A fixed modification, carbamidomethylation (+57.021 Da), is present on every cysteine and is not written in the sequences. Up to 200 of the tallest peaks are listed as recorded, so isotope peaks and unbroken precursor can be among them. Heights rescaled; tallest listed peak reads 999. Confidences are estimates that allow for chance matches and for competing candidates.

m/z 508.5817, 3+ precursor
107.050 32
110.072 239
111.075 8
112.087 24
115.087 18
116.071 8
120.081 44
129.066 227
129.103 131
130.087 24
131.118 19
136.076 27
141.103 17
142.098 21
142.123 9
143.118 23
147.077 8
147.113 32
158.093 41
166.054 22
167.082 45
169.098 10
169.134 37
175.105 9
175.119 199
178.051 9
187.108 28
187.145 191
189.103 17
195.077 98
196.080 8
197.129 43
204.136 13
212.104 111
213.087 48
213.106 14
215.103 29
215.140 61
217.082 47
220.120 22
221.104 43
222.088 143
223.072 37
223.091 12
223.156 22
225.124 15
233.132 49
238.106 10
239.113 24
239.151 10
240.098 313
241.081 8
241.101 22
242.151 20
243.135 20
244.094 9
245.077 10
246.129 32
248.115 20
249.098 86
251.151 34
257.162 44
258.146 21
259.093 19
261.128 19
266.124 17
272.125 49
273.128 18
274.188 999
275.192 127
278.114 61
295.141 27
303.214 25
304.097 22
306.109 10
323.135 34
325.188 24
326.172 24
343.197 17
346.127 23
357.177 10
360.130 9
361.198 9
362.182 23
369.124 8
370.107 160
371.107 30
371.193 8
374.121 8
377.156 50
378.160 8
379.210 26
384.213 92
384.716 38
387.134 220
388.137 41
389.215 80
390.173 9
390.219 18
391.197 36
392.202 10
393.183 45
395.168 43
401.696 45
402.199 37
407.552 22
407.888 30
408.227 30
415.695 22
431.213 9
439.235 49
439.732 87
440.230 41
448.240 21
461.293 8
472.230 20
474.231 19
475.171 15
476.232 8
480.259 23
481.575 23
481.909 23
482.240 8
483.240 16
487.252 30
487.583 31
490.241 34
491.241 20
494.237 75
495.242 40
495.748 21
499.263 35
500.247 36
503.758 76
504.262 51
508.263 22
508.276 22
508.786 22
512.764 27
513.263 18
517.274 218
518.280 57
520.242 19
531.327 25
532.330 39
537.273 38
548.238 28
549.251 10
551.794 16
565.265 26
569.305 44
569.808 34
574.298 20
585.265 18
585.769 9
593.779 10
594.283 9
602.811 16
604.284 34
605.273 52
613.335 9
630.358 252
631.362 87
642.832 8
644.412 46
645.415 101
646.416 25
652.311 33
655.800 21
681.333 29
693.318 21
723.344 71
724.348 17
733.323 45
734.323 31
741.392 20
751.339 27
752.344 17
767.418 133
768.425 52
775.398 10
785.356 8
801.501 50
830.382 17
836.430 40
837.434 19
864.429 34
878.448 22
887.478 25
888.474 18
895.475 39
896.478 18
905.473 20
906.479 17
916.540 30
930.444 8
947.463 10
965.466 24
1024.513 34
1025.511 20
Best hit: [Gln->pyro-Glu]-QQM[Oxidation]LEQHLQDVR (confidence 99%)
Modifications: cyclisation to pyroglutamate on the N-terminus and oxidation on M3
Theoretical neutral mass: 1522.7198 Da
Backbone bonds with an ion: 10 of 11
Organism: Homo sapiens
Explained peaks:
- immonium H, 110.072
- immonium H isotope, 111.075
- immonium R-NH3, 112.087
- y1-NH3+, 158.093
- y1+, 175.119
- internal DV-CO, 187.108
- a2+, 212.104
- a2+ isotope, 213.106
- internal DV, 215.103
- internal LE-CO, 215.140
- b2-H2O+, 222.088
- b2-NH3+, 223.072
- b2-H2O+ isotope, 223.091
- internal HL-CO, 223.156
- internal LE-H2O, 225.124
- internal M[Oxidation]L-CO, 233.132
- b2+, 240.098
- b2+ isotope, 241.101
- internal LQ, 242.151
- internal LE, 243.135
- internal QD, 244.094
- internal HL, 251.151
- y2-NH3+, 257.162
- internal M[Oxidation]L, 261.128
- internal QH, 266.124
- y2+, 274.188
- y2+ isotope, 275.192
- b3-CH4SO+, 323.135
- internal LQD, 357.177
- b3-H2O+, 369.124
- b3-NH3+, 370.107
- b3-NH3+ isotope, 371.107
- internal LEQ, 371.193
- internal EQH-H2O, 377.156
- internal EQH-H2O isotope, 378.160
- internal QHL, 379.210
- y6++, 384.213
- y6++ isotope, 384.716
- b3+, 387.134
- b3+ isotope, 388.137
- y3+, 389.215
- internal M[Oxidation]LE, 390.173
- y3+ isotope, 390.219
- internal EQH, 395.168
- y7-H2O++, 439.235
- y7-NH3++, 439.732
- y7-NH3++ isotope, 440.230
- y7++, 448.240
- precursor-CH4SO+++, 487.252
- precursor-CH4SO+++ isotope, 487.583
- internal HLQD, 494.237
- internal HLQD isotope, 495.242
- y4-H2O+, 499.263
- y4-NH3+, 500.247
- y8-H2O++, 503.758
- y8-H2O++ isotope, 504.262
- y8++, 512.764
- y8++ isotope, 513.263
- y4+, 517.274
- y4+ isotope, 518.280
- b5-CH4SO+, 565.265
- y9++, 569.305
- y9++ isotope, 569.808
- y5-NH3+, 613.335
- y5+, 630.358
- y5+ isotope, 631.362
- b6-CH4SO+, 693.318
- y6+, 767.418
- y6+ isotope, 768.425
- b7-CH4SO+, 830.382
- y7-NH3+, 878.448
- y7+, 895.475
- y7+ isotope, 896.478
- y8+, 1024.513
- y8+ isotope, 1025.511

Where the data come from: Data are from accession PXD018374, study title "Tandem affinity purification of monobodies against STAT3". This sample is of Homo sapiens origin. Acquired on Q Exactive.